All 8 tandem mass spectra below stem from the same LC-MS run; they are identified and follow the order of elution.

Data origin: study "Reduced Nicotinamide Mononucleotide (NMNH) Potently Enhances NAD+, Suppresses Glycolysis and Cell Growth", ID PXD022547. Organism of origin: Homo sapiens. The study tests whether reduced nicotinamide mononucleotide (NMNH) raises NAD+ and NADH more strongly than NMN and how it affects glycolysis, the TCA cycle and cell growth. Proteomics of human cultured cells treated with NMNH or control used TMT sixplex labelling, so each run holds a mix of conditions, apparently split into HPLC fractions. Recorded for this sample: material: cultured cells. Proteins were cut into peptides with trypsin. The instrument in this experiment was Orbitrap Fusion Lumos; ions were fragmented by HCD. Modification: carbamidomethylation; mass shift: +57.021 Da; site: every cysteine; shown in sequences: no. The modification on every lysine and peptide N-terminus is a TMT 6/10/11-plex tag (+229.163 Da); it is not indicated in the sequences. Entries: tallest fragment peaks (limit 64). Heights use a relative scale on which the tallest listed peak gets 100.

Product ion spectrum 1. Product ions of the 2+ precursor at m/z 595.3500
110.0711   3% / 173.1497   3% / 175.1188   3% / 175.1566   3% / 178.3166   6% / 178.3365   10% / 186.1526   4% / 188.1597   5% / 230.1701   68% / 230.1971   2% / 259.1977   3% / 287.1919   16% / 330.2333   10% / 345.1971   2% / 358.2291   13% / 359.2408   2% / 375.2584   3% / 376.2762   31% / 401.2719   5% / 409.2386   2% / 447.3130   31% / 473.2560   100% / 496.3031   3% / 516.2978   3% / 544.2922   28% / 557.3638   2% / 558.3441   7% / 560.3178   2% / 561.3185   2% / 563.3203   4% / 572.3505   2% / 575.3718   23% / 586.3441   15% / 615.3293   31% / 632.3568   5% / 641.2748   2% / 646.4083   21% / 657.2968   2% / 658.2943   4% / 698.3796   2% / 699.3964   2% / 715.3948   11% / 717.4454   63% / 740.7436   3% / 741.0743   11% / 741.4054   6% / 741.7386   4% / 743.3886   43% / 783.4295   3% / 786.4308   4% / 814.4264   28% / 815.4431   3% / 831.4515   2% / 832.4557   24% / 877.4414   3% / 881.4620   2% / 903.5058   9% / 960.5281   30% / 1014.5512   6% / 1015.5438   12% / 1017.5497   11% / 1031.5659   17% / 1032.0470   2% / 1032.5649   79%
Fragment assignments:
230.1701 → intact tag
259.1977 → a1
287.1919 → b1
330.2333 → a2
358.2291 → b2
376.2762 → y1
447.3130 → y2
473.2560 → b3
516.2978 → a4
544.2922 → b4
557.3638 → y3-H2O
558.3441 → y3-NH3
575.3718 → y3
586.3441 → prec-H2O++
615.3293 → b5
646.4083 → y4
715.3948 → a6
717.4454 → y5
743.3886 → b6
786.4308 → a7
814.4264 → b7
815.4431 → y6-NH3
903.5058 → y7
First choice: GADAAQAK
Conf.: 99%
Error: -1.2 ppm
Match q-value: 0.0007
Protein's organism: Homo sapiens

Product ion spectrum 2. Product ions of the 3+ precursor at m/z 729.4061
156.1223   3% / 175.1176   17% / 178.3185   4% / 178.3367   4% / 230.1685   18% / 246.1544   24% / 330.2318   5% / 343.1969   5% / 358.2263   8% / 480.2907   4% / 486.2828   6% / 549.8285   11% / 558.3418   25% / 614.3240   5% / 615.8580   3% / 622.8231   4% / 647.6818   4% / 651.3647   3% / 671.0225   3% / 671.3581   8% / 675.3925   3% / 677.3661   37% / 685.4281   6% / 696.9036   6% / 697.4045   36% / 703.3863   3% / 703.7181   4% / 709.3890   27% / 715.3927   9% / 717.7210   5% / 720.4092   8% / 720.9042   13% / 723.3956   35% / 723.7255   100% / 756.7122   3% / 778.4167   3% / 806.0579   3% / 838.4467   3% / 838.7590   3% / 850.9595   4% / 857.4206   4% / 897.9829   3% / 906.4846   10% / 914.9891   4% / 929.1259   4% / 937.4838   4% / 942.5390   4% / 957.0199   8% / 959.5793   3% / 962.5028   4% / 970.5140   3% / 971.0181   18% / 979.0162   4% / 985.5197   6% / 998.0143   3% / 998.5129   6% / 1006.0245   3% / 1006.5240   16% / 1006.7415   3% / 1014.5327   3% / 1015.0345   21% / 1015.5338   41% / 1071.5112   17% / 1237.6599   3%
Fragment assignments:
175.1176 → y1
230.1685 → intact tag
246.1544 → y2
330.2318 → a1
358.2263 → b1
480.2907 → y6++
486.2828 → b2
549.8285 → y7-NH3++
558.3418 → y7++
615.8580 → y8++
720.4092 → y10-H2O++
720.9042 → y10-NH3++
723.3956 → prec-H2O+++
723.7255 → prec-NH3+++
778.4167 → y11-NH3++
850.9595 → y12++
857.4206 → b5
897.9829 → b11-NH3++
906.4846 → y13-NH3++
914.9891 → y13++
942.5390 → y6-NH3
959.5793 → y6
962.5028 → b12-NH3++
971.0181 → b12++
1071.5112 → b7
First choice: QQQDQVDRNIKEAR
Conf.: 99%
Error: -0.2 ppm
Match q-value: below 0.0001
Protein's organism: Homo sapiens

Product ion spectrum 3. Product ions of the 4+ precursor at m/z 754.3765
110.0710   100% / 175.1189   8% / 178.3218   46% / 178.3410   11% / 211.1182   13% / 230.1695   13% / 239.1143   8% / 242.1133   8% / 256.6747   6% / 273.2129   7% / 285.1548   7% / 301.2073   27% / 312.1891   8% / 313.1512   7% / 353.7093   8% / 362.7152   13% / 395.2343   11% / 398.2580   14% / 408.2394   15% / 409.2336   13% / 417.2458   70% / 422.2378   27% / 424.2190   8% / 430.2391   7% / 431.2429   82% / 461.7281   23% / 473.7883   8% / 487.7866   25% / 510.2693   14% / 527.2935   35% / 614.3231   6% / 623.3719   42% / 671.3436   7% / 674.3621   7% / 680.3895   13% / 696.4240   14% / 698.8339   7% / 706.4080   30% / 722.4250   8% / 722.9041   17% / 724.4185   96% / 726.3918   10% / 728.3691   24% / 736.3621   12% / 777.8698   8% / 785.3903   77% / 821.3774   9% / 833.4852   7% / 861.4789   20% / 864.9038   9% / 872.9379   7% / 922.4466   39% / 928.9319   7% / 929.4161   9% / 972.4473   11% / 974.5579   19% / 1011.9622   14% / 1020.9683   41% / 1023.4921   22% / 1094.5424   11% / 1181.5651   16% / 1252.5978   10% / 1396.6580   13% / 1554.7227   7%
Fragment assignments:
110.0710 → H immonium
175.1189 → y1
211.1182 → internal TH-CO
230.1695 → intact tag
239.1143 → internal TH
242.1133 → internal PSG
273.2129 → a1
301.2073 → b1
313.1512 → internal PSGA
398.2580 → b2
422.2378 → b6-H2O++
424.2190 → internal PPQT
430.2391 → y4
431.2429 → b6++
461.7281 → y10++
487.7866 → b7++
510.2693 → y5-NH3
527.2935 → y5
614.3231 → y6
623.3719 → b4
671.3436 → y7
674.3621 → internal PPQTHL
696.4240 → a5
698.8339 → y16++
706.4080 → b5-H2O
724.4185 → b5
728.3691 → y8
777.8698 → y18++
785.3903 → y9
821.3774 → y19++
833.4852 → a6
861.4789 → b6
864.9038 → y20++
872.9379 → b17-H2O++
922.4466 → y10
928.9319 → y22++
972.4473 → y23++
974.5579 → b7
1011.9622 → y24-H2O++
1020.9683 → y24++
1023.4921 → y11
1094.5424 → y12
1181.5651 → y13
1252.5978 → y14
1396.6580 → y16
1554.7227 → y18
First choice: APPQTHLPSGASSGTGSASATHGGGSPPGTR
Conf.: 99%
Error: -1.2 ppm
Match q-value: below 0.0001
Protein's organism: Homo sapiens

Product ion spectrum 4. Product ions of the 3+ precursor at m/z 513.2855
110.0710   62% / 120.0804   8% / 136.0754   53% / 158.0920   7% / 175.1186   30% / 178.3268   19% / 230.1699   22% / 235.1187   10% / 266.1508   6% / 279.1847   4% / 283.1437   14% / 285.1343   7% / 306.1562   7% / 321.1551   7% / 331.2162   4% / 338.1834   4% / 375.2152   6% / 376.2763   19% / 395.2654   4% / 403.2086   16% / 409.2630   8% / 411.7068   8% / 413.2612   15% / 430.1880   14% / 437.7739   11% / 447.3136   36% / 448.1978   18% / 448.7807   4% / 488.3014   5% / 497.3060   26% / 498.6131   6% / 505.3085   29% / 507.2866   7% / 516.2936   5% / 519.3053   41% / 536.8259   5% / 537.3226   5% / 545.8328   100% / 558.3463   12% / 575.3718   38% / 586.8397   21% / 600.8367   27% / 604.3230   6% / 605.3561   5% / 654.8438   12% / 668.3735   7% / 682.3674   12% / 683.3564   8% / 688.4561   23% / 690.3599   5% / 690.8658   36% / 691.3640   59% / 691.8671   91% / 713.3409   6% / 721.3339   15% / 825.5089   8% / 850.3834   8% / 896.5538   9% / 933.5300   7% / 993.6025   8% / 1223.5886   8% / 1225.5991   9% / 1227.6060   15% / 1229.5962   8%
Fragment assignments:
136.0754 → Y immonium
158.0920 → y1-NH3
175.1186 → y1
230.1699 → intact tag
321.1551 → y2-NH3
331.2162 → b1
338.1834 → y2
409.2630 → b3++
437.7739 → b4++
507.2866 → prec-H2O+++
519.3053 → b5++
600.8367 → b6++
604.3230 → y7++
682.3674 → b7++
721.3339 → y5
850.3834 → y6
First choice: TKEGYYYR
Conf.: 99%
Error: +0.3 ppm
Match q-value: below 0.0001
Protein's organism: Homo sapiens

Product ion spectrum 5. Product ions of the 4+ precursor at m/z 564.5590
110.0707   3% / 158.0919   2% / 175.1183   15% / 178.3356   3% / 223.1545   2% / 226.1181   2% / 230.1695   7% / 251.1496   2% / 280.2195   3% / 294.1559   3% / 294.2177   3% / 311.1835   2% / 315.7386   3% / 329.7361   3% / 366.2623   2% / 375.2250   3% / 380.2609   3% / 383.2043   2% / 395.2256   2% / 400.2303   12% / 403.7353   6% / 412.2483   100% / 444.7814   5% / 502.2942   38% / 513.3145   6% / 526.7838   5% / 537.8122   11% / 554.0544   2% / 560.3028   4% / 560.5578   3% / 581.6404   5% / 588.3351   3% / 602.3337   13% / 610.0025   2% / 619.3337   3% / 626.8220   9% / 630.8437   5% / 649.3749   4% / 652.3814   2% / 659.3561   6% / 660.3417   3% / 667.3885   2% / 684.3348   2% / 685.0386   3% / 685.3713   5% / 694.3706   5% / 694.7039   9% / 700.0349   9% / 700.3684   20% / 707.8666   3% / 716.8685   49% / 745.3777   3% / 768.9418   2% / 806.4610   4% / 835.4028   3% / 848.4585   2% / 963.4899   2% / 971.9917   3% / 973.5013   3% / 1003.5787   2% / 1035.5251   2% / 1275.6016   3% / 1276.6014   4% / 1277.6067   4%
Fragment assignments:
158.0919 → y1-NH3
175.1183 → y1
226.1181 → internal PQ
230.1695 → intact tag
294.2177 → b1++
311.1835 → internal GPR
329.7361 → b2++
375.2250 → y6-NH3++
380.2609 → b3++
383.2043 → y3-NH3
400.2303 → y3
403.7353 → y7-NH3++
412.2483 → y7++
444.7814 → b4++
502.2942 → b5++
513.3145 → y4
526.7838 → y10++
537.8122 → b6++
560.3028 → prec-NH3++++
560.5578 → prec-NH3++++ M+1
581.6404 → b13+++
602.3337 → b7++
619.3337 → b14+++
626.8220 → y12++
630.8437 → b8++
652.3814 → y5-NH3
659.3561 → b9++
684.3348 → y13++
694.3706 → b16+++
694.7039 → b16+++ M+1
707.8666 → b10-H2O++
716.8685 → b10++
745.3777 → b11++
806.4610 → y7-NH3
1003.5787 → b5
1035.5251 → y10-NH3
First choice: KATEDAEGGDGPRLPQR
Conf.: 99%
Error: -0.1 ppm
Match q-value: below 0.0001
Protein's organism: Homo sapiens

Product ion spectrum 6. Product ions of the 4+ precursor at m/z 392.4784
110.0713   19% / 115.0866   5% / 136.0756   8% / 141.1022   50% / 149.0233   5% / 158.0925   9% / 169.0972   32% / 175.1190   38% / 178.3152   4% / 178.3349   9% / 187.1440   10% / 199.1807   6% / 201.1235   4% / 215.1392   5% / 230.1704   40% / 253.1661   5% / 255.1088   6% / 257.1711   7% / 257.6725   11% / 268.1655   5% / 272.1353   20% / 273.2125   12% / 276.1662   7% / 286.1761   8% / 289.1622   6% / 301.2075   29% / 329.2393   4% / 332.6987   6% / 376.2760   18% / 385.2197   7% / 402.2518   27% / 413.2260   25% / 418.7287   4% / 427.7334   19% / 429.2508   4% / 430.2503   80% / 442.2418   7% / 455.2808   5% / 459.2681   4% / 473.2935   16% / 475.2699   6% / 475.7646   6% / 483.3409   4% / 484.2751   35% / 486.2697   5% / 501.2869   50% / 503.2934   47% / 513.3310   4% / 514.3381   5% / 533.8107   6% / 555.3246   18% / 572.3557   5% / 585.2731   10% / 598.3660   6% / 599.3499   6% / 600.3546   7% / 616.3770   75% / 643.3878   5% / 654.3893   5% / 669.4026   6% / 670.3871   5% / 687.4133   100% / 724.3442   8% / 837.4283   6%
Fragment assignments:
110.0713 → H immonium
158.0925 → y1-NH3
175.1190 → y1
230.1704 → intact tag
273.2125 → a1
276.1662 → y2
301.2075 → b1
402.2518 → a2
413.2260 → y3
418.7287 → y7-H2O++
427.7334 → y7++
430.2503 → b2
442.2418 → internal LRGD
473.2935 → a3
475.2699 → y8-H2O++
475.7646 → y8-NH3++
484.2751 → y8++
501.2869 → b3
533.8107 → y9++
585.2731 → y5
600.3546 → b4
724.3442 → y6-NH3
837.4283 → y7-NH3
First choice: AEAVLLRGDHTR
Conf.: 99%
Error: +0.3 ppm
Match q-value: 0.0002
Protein's organism: Homo sapiens

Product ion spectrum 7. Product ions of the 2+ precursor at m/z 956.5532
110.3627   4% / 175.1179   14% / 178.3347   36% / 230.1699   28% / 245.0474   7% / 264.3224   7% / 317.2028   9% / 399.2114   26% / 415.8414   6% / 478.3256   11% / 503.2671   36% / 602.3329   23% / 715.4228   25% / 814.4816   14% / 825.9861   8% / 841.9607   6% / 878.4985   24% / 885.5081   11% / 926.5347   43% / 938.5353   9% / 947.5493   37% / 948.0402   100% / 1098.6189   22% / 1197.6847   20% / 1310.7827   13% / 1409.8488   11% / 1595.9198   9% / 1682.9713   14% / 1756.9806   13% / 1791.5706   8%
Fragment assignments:
175.1179 → y1
230.1699 → intact tag
317.2028 → b1
399.2114 → y3
503.2671 → b3
602.3329 → b4
715.4228 → b5
814.4816 → b6
825.9861 → b11++
885.5081 → y5
947.5493 → prec-H2O++
948.0402 → prec-NH3++
1098.6189 → y7
1197.6847 → y8
1310.7827 → y9
1409.8488 → y10
1595.9198 → y12
First choice: SGEVLVNVKEHSR
Conf.: 99%
Error: -1.3 ppm
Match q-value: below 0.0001
Protein's organism: Homo sapiens

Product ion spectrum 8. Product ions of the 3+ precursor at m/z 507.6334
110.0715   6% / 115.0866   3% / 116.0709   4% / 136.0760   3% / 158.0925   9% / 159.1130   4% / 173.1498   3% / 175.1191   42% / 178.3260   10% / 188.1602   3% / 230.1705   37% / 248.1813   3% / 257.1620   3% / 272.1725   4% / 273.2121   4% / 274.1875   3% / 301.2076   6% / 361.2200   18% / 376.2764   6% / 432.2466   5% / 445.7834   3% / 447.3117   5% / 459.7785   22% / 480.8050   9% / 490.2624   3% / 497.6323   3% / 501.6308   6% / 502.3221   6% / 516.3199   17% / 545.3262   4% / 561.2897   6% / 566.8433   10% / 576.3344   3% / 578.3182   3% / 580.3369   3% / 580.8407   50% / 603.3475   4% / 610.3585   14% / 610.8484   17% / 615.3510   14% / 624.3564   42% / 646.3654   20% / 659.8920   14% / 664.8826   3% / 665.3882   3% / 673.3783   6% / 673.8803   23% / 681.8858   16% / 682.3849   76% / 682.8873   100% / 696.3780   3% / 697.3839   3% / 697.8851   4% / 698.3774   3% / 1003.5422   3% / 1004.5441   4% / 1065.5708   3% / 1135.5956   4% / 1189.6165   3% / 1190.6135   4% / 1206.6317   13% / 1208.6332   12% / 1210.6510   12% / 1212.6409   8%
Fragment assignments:
158.0925 → y1-NH3
175.1191 → y1
230.1705 → intact tag
257.1620 → y2-NH3
273.2121 → a1
274.1875 → y2
301.2076 → b1
361.2200 → y3
432.2466 → b2
459.7785 → b4++
480.8050 → y6++
490.2624 → y4
501.6308 → prec-H2O+++
516.3199 → b5++
545.3262 → y7++
561.2897 → b3
580.8407 → b6++
603.3475 → y5
610.8484 → y8++
615.3510 → b7-H2O++
624.3564 → b7++
664.8826 → b8-H2O++
665.3882 → b8-H2O++ M+1
First choice: AMEKLESVR
Conf.: 99%
Error: -0.9 ppm
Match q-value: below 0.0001
Protein's organism: Homo sapiens